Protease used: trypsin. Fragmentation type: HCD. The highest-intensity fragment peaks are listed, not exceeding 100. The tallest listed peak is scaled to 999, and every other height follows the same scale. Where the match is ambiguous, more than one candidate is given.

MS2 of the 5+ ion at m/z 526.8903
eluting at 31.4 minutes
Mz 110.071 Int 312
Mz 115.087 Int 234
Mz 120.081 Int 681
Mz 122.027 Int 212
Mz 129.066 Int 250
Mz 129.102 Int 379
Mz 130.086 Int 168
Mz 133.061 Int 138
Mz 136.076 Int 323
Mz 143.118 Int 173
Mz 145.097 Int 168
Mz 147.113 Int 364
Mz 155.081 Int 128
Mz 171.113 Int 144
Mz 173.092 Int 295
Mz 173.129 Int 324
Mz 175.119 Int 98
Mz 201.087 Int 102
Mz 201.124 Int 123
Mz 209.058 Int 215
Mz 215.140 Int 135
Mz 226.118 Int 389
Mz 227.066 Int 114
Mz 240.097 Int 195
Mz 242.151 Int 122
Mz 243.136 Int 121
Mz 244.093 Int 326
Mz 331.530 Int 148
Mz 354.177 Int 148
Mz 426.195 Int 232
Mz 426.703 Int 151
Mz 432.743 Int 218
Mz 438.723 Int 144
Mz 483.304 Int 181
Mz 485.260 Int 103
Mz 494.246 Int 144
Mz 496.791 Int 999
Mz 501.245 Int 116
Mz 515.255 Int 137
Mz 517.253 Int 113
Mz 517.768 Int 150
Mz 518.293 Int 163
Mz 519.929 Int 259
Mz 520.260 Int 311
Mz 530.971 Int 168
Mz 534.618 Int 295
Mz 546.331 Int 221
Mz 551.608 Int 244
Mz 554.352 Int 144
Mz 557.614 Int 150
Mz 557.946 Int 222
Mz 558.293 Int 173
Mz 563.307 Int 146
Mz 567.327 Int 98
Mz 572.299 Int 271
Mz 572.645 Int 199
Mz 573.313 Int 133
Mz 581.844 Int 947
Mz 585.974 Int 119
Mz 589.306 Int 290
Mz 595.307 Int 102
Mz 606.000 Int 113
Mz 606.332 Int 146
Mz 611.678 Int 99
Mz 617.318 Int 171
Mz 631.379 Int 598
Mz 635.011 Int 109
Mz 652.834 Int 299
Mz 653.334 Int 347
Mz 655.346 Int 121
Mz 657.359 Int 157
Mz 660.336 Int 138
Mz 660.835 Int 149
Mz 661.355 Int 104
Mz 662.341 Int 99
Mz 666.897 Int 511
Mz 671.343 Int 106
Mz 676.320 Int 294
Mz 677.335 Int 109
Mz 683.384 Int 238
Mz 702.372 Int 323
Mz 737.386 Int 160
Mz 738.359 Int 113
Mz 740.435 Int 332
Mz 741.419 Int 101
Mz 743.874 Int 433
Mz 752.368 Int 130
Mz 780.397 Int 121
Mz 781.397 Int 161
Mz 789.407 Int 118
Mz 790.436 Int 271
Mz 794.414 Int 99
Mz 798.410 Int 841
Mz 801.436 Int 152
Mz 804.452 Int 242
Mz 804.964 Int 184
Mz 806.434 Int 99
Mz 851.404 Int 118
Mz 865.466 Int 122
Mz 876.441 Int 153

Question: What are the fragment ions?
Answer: 147.113 is y1 +K, 496.791 is y8(2+), 331.530 is y8(3+), 546.331 is y9(2+) +V, 581.844 is y10(2+) +A, 631.379 is y11(2+) +V, 666.897 is y12(2+) +A, 740.435 is y13(2+) +F, 804.452 is y14(2+) +Q, 611.678 is y16(3+) +PQ, 483.304 is b4, 683.384 is b6 +AE, 798.410 is b7 +D, 129.102 is y1-18, 130.086 is y1-17, 780.397 is b7-18, 242.151 is int(AVA), 354.177 is int(PQQ), 501.245 is int(PQQF), 110.071 is immonium H, 120.081 is immonium F

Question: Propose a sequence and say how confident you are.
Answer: QRVVAEDPQQFAVAVPHTTRPRK
ID confidence: 0.99